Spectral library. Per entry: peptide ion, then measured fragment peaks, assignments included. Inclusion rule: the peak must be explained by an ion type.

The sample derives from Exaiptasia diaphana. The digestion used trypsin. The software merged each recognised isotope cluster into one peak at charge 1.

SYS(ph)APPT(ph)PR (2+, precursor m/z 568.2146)
pico 136.076 intens. 88 <imm(Y)>
pico 223.108 intens. 452 <a2>
pico 251.103 intens. 178 <b2>
pico 272.172 intens. 396 <y2>
pico 320.124 intens. 314 <b3-H3PO4>
pico 376.125 intens. 51 <internal PPT(ph)>
pico 391.161 intens. 210 <b4-H3PO4>
pico 394.178 intens. 121 <y7-H3PO4^2>
pico 549.314 intens. 277 <y5-H3PO4>
pico 550.239 intens. 56 <y4>
pico 620.357 intens. 43 <y6-H3PO4>
pico 647.292 intens. 1000 <y5>
pico 787.350 intens. 208 <y7-H3PO4>
pico 885.330 intens. 79 <y7>
Assignment confidence: firm, 99%